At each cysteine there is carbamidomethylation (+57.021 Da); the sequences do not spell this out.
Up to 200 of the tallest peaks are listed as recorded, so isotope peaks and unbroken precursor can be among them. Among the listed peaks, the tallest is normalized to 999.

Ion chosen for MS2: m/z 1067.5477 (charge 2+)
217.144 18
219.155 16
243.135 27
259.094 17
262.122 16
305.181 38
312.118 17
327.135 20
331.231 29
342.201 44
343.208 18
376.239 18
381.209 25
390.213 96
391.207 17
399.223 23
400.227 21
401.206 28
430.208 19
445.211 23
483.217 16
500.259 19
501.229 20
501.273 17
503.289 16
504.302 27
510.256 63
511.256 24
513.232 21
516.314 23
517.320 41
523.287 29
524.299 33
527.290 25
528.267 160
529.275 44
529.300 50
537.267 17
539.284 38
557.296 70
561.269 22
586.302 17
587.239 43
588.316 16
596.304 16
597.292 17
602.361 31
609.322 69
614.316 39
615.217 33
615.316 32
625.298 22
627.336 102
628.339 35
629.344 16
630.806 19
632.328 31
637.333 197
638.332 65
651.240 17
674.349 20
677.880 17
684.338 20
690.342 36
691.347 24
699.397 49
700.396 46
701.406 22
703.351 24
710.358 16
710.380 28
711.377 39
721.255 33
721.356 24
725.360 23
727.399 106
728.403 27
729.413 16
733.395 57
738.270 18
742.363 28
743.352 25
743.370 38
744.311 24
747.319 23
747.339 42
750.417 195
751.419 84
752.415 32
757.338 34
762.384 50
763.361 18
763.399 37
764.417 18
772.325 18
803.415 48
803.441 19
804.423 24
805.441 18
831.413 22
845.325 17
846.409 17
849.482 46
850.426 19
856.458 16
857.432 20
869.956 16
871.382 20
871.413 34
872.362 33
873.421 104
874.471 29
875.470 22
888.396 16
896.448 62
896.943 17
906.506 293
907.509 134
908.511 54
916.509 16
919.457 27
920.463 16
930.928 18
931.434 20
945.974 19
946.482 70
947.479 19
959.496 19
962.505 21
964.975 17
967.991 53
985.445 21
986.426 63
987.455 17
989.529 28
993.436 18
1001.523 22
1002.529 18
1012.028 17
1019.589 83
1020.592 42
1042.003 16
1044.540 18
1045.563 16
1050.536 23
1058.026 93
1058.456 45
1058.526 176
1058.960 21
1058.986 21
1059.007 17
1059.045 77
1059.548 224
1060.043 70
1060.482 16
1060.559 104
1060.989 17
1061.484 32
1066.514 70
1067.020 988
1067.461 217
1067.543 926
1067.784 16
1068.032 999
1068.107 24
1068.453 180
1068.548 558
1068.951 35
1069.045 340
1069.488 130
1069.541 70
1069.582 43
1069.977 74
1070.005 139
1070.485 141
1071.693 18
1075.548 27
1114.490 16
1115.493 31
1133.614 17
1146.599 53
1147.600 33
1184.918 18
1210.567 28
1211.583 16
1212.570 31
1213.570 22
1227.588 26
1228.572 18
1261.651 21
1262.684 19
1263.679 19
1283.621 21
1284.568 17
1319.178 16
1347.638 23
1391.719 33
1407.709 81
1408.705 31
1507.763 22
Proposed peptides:
1. LSNELGIFNSPSLCVISQR, probability 0.99
PTMs: only the fixed ones
Theoretical neutral mass: 2133.0888 Da
Measured neutral mass: 2133.081 Da
Order not shown by the fragments: L1-L5, S12-L13, S17-R19
Annotation: 390.21 is y3+, 503.29 is y4+, 529.30 is a5+, 539.28 is b5-H2O+, 557.30 is b5+, 596.30 is b6-H2O+, 597.29 is b6-NH3+, 602.36 is y5+, 614.32 is b6+, 615.32 is b6+ isotope, 710.38 is b7-NH3+, 727.40 is b7+, 728.40 is b7+ isotope, 729.41 is b7+ 2nd isotope, 762.38 is y6+, 856.46 is b8-H2O+, 857.43 is b8-NH3+, 874.47 is b8+, 875.47 is b8+ isotope, 962.51 is y8+, 1058.53 is b10-NH3+, 1059.05 is p-NH3++, 1059.55 is y9+, 1060.56 is y9+ isotope, 1075.55 is b10+, 1146.60 is y10+, 1147.60 is y10+ isotope, 1407.71 is y12+, 1408.71 is y12+ isotope

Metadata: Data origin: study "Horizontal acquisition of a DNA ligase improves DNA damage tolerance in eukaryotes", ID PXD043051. Organism(s): Adineta vaga. Experimental condition: material: whole animal soluble protein extract. Proteins were cut into peptides with trypsin. Source instrument: timsTOF Pro.